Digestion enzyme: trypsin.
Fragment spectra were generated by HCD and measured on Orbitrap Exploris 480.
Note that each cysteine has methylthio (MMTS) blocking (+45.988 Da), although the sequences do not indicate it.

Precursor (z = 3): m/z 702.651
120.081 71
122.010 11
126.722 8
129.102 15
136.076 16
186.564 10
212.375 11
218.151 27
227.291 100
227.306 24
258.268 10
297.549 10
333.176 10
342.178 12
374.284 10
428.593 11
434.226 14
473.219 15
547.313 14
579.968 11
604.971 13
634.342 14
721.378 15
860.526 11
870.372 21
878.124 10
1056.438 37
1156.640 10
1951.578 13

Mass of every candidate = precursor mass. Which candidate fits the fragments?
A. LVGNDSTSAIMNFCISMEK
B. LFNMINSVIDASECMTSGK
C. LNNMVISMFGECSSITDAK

C - LNNMVISMFGECSSITDAK. Per candidate, the matched b and y ions number 0 for A, 0 for B and 10 for C.

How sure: confident
Fragment assignments: F immonium (120.081), y10 (1056.438), y2 (218.151), y8 (870.372), b4 (473.219), y1-H2O (129.102), y7 (721.378), y5 (547.313), y6 (634.342), y4 (434.226), b3 (342.178), y3 (333.176)